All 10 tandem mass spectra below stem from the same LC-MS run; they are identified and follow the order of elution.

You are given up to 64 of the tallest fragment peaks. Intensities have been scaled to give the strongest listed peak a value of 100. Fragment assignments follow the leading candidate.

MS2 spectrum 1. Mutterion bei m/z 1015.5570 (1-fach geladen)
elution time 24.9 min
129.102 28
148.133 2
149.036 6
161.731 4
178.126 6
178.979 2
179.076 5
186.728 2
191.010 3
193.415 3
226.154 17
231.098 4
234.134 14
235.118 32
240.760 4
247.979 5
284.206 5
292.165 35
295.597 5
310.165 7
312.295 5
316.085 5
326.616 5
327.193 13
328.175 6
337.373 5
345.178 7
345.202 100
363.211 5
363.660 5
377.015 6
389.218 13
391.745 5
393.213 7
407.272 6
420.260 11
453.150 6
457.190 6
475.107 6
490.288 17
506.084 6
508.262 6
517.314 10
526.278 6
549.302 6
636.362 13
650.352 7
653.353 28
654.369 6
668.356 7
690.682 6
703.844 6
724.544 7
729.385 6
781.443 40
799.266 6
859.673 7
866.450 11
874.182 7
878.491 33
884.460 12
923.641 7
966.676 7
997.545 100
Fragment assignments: 235.118 [b2]; 363.211 [b3]; 389.218 [int(PKY)]; 393.213 [int(YKT)]; 420.260 [int(KYK)]; 490.288 [y4]; 508.262 [b4-H2O]; 517.314 [int(PKYK)]; 526.278 [b4]; 636.362 [b5-H2O]; 653.353 [y5]; 654.369 [b5]; 781.443 [y6]; 866.450 [b7-H2O]; 878.491 [y7]; 884.460 [b7]; 997.545 [p-H2O]
Candidates, best first: {"HPKYKTEL": "99%"}
Chemical formula: C47H74N12O13
Matched intensity: 45%
Order not fixed by the main ion series: T6-E7

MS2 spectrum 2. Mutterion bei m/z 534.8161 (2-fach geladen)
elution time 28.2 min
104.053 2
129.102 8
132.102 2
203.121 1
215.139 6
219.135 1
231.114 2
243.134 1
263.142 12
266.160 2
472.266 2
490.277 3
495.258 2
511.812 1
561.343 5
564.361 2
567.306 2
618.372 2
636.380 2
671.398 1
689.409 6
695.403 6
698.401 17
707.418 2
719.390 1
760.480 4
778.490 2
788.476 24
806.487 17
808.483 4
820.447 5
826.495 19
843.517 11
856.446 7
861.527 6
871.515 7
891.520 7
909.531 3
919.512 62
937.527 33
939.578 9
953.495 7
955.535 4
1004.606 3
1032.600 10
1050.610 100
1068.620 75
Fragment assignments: 104.053 [immonium M]; 132.102 [y1]; 203.121 [int(VM-CO)]; 215.139 [a2]; 231.114 [int(VM)]; 243.134 [b2]; 263.142 [y2]; 266.160 [int(KH)]; 490.277 [b4-H2O]; 561.343 [y5]; 618.372 [b5-H2O]; 636.380 [b5]; 689.409 [b6-H2O]; 698.401 [y6]; 707.418 [b6]; 778.490 [a7]; 788.476 [b7-H2O]; 806.487 [b7]; 826.495 [y7]; 909.531 [a8]; 919.512 [b8-H2O]; 937.527 [b8]; 939.578 [y8]; 1068.620 [p]
Candidates, best first: {"ELKHKAVML": "99%"}
Chemical formula: C48H85N13O12S
Matched intensity: 61%
Order not fixed by the main ion series: none

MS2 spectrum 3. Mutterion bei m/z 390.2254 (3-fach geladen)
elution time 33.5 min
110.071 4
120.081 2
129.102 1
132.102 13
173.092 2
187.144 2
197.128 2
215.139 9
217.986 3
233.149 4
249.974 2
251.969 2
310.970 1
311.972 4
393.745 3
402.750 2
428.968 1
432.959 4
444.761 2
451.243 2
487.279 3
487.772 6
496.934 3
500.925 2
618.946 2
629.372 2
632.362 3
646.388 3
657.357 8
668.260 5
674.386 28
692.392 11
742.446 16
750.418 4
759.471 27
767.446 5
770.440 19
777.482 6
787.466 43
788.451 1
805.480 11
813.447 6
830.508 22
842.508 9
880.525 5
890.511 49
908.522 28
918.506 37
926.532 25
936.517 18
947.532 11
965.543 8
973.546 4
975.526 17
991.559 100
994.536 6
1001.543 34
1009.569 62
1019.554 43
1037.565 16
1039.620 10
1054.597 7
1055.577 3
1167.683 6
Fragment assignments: 110.071 [immonium H]; 132.102 [y1]; 215.139 [a2]; 233.149 [y2]; 674.386 [b5-H2O]; 692.392 [b5]; 777.482 [a6]; 787.466 [b6-H2O]; 788.451 [b6-NH3]; 805.480 [b6]; 908.522 [y7-H2O]; 918.506 [b7-H2O]; 926.532 [y7]; 936.517 [b7]; 1009.569 [a8]; 1019.554 [b8-H2O]; 1037.565 [b8]; 1039.620 [y8]
Candidates, best first: {"ELHRRLMTL": "99%"}
Chemical formula: C50H89N17O13S
Matched intensity: 46%
Order not fixed by the main ion series: H3-R5

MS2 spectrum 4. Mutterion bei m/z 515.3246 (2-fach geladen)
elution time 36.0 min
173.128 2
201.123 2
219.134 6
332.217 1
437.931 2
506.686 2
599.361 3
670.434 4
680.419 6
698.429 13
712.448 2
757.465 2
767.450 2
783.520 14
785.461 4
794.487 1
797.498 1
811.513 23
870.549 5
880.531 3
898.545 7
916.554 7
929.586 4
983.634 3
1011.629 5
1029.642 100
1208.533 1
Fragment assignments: 173.128 [a2]; 201.123 [b2]; 219.134 [y2]; 332.217 [y3]; 599.361 [b5]; 670.434 [a6]; 680.419 [b6-H2O]; 698.429 [b6]; 783.520 [a7]; 794.487 [b7-NH3]; 811.513 [b7]; 870.549 [a8]; 880.531 [b8-H2O]; 898.545 [b8]; 1029.642 [p]
Candidates, best first: {"SLRNKVISL": "99%"}
Chemical formula: C45H84N14O13
Matched intensity: 85%
Order not fixed by the main ion series: S1-L2, R3-K5

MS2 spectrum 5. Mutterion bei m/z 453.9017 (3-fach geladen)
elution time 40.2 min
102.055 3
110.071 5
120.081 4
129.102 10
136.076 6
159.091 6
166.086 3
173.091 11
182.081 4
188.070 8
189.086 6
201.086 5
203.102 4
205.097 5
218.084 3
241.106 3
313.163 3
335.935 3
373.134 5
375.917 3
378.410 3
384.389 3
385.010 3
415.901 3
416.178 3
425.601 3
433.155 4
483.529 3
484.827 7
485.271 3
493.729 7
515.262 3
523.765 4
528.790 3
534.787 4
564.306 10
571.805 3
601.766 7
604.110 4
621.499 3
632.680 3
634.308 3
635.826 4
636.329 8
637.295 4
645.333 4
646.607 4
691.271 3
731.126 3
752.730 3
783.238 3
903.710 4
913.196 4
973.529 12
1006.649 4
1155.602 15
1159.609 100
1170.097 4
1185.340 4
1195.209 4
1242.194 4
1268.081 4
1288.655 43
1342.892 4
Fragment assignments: 102.055 [immonium E]; 159.091 [immonium W]; 173.091 [a2]; 201.086 [b2]; 205.097 [y1]; 523.765 [y7^2+]; 534.787 [b8^2+]; 634.308 [y4]; 635.826 [y9-H2O^2+]; 1155.602 [b9]; 1159.609 [y8]; 1288.655 [y9]
Candidates, best first: {"AEIRQQRWSW": "99%"}
Chemical formula: C61H90N20O16
Matched intensity: 47%
Order not fixed by the main ion series: R4-Q6, R7-W8

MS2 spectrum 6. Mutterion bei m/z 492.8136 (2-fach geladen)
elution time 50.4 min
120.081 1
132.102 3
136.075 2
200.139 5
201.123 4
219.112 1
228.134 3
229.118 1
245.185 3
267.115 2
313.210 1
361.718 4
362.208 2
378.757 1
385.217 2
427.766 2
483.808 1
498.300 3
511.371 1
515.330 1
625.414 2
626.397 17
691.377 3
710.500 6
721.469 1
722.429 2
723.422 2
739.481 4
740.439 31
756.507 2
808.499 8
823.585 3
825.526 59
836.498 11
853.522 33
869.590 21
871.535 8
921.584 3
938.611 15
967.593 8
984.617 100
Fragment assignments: 132.102 [y1]; 201.123 [a2]; 229.118 [b2]; 245.185 [y2]; 361.718 [b6-H2O^2+]; 362.208 [b6-NH3^2+]; 378.757 [y6^2+]; 385.217 [b3]; 483.808 [p-H2O^2+]; 498.300 [b4]; 511.371 [int(LRIK)]; 626.397 [b5]; 722.429 [b6-H2O]; 739.481 [y6-NH3]; 740.439 [b6]; 756.507 [y6]; 825.526 [a7]; 836.498 [b7-NH3]; 853.522 [b7]; 869.590 [y7]; 984.617 [p]
Candidates, best first: {"DLRIKNII": "99%"}
Chemical formula: C44H81N13O12
Matched intensity: 80%
Order not fixed by the main ion series: none

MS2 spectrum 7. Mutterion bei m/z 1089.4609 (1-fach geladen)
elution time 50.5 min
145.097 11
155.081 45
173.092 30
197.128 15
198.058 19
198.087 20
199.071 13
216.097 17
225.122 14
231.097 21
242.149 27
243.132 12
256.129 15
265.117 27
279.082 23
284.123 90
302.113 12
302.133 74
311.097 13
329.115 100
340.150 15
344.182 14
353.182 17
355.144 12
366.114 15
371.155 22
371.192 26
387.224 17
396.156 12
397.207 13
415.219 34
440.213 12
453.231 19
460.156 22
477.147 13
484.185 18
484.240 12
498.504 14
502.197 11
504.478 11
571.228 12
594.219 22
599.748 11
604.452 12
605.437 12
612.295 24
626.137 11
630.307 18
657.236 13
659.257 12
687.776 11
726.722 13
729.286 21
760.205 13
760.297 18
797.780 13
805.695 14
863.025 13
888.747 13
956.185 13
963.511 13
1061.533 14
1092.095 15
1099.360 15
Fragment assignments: 145.097 [a2]; 173.092 [b2]; 265.117 [y2-CH4SO]; 302.133 [b3]; 329.115 [y2]; 344.182 [int(TEL)]; 353.182 [int(ELQ-H2O)]; 366.114 [int(SMM[Oxidation])]; 371.192 [int(ELQ)]; 387.224 [a4]; 396.156 [y3-CH4SO]; 397.207 [b4-H2O]; 415.219 [b4]; 460.156 [y3]; 612.295 [b6-H2O]; 630.307 [b6]; 657.236 [y5-H2O]
Candidates, best first: {"ATELQSMM[Oxidation]Y": "98%"}
Chemical formula: C45H72N10O17S2
Matched intensity: 37%
Order not fixed by the main ion series: A1-T2, Q5-S6, M8-Y9

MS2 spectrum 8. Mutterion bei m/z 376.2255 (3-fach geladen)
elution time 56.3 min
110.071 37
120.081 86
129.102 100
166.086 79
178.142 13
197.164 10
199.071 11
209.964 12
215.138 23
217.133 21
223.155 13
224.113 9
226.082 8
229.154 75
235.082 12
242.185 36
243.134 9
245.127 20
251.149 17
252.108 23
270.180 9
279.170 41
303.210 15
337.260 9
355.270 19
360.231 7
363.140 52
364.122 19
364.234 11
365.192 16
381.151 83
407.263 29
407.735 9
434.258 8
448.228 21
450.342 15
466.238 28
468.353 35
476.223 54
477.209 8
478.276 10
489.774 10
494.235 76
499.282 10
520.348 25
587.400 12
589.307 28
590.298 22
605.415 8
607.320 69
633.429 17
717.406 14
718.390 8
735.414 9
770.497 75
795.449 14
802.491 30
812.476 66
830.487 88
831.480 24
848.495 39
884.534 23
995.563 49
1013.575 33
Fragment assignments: 110.071 [immonium H]; 120.081 [immonium F]; 166.086 [y1]; 215.138 [a2]; 223.155 [int(HI-CO)]; 224.113 [int(NH-CO)]; 242.185 [int(LK)]; 243.134 [b2]; 251.149 [int(HI)]; 252.108 [int(NH)]; 279.170 [y2]; 355.270 [int(ILK)]; 363.140 [int(ENH-H2O)]; 364.234 [int(HIL)]; 365.192 [int(NHI)]; 381.151 [int(ENH)]; 407.263 [y3]; 434.258 [y7-NH3^2+]; 466.238 [a4]; 468.353 [int(ILKL)]; 476.223 [b4-H2O]; 477.209 [b4-NH3]; 478.276 [int(NHIL)]; 494.235 [b4]; 520.348 [y4]; 589.307 [b5-H2O]; 590.298 [b5-NH3]; 607.320 [b5]; 633.429 [y5]; 770.497 [y6]; 830.487 [b7-H2O]; 848.495 [b7]; 884.534 [y7]; 995.563 [y8-H2O]; 1013.575 [y8]
Candidates, best first: {"IENHILKLF": "95%", "IHAGDILKFL": "5%"}
Another sequence also explains some of the peaks.
Chemical formula: C54H87N13O13
Matched intensity: 68%
Order not fixed by the main ion series: none

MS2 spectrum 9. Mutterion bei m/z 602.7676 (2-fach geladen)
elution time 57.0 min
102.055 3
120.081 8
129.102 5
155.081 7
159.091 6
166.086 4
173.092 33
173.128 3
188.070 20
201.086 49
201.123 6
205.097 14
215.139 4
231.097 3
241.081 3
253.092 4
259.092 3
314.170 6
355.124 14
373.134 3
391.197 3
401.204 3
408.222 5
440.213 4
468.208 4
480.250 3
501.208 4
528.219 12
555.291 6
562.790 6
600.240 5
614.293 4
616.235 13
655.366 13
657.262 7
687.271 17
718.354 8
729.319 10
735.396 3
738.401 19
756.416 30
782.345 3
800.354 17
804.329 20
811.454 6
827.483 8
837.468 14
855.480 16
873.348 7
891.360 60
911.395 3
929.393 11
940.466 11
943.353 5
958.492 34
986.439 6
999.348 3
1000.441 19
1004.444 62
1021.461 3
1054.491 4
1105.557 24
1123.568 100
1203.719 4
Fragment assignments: 102.055 [immonium E]; 120.081 [immonium F]; 159.091 [immonium W]; 173.092 [a2]; 201.086 [b2]; 205.097 [y1]; 314.170 [b3]; 401.204 [b4]; 501.208 [int(SFEH)]; 528.219 [y4]; 657.262 [y5]; 804.329 [y6]; 873.348 [y7-H2O]; 891.360 [y7]; 911.395 [b8-H2O]; 929.393 [b8]; 986.439 [y8-H2O]; 1000.441 [b9]; 1004.444 [y8]
Candidates, best first: {"AELSFEHDAW": "99%"}
Chemical formula: C55H73N13O18
Matched intensity: 41%
Order not fixed by the main ion series: A1-E2, H7-D8

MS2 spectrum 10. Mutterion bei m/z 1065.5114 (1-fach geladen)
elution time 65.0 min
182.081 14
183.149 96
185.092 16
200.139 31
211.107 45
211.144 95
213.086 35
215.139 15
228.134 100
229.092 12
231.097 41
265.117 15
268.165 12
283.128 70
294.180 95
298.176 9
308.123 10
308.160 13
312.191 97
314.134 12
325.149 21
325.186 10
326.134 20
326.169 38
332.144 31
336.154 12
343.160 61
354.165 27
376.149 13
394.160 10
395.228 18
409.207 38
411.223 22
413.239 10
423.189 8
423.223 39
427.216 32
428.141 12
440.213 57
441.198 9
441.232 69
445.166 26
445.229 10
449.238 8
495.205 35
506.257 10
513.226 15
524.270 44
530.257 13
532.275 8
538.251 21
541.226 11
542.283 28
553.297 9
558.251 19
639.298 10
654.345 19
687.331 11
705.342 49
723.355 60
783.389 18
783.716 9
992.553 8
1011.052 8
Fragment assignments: 182.081 [y1]; 200.139 [a2]; 228.134 [b2]; 265.117 [y2-H2O]; 283.128 [y2]; 294.180 [int(PLT-H2O)]; 312.191 [int(PLT)]; 314.134 [int(TET-H2O)]; 326.169 [int(LDP)]; 332.144 [int(TET)]; 343.160 [b3]; 394.160 [y3-H2O]; 423.189 [b4-NH3]; 427.216 [int(DPLT)]; 440.213 [b4]; 441.232 [int(PLTE)]; 445.229 [int(LTET)]; 495.205 [y4-H2O]; 542.283 [int(PLTET)]; 553.297 [b5]; 654.345 [b6]; 705.342 [y6-H2O]; 723.355 [y6]; 783.389 [b7]
Candidates, best first: {"NLDPLTETY": "99%"}
Chemical formula: C47H72N10O18
Matched intensity: 53%
Order not fixed by the main ion series: N1-L2

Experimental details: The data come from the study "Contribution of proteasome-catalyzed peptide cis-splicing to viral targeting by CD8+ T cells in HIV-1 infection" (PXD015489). The material is from Homo sapiens. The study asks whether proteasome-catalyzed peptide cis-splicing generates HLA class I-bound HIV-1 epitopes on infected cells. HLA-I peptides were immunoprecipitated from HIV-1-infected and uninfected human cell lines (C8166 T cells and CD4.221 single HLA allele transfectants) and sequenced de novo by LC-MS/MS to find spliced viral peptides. Sample details: strain: C8166; material: T cell line cells; treatment: HIV-1 IIIB infection; extract: HLA class I-bound peptides (W6/32 immunoprecipitation). Measurement was carried out with no protease digestion. The peptides were measured on Orbitrap Fusion Lumos.